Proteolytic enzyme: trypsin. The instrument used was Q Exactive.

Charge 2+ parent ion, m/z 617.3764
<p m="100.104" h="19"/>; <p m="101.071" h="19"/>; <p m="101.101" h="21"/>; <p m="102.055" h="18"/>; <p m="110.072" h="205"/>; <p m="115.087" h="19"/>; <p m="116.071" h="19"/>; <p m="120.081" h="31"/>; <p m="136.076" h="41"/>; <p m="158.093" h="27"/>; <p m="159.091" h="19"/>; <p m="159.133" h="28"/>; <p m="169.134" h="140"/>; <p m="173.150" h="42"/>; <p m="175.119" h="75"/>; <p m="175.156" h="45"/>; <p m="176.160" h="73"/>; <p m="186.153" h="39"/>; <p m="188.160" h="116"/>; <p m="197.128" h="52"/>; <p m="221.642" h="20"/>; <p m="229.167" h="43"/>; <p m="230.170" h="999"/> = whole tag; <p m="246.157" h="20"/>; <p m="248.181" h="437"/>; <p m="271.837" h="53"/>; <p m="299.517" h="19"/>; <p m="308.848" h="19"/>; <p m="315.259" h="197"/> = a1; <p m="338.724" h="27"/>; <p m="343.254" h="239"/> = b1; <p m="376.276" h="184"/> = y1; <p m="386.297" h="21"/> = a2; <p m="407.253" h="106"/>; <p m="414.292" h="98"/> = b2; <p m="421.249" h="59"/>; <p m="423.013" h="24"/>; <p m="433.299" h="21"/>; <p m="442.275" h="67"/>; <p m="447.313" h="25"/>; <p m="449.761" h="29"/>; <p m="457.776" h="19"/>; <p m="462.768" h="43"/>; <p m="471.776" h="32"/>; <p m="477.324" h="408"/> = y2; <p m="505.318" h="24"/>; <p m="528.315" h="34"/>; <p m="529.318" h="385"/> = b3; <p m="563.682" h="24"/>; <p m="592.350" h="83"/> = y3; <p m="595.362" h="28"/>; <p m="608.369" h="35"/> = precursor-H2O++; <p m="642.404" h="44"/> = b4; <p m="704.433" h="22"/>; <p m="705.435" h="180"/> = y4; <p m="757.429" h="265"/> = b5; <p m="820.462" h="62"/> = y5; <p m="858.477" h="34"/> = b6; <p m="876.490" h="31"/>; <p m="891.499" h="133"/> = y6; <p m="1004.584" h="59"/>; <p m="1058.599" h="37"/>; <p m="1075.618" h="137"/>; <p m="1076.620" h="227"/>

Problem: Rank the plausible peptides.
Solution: [TMT6plex]-LADLDTK[TMT6plex], probability 99%

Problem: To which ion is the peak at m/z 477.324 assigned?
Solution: m/z 477.324, ion y2, the last 2 residues (TK), charge 1+.

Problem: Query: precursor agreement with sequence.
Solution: The expected m/z is 617.3764, making the error 0.0 ppm.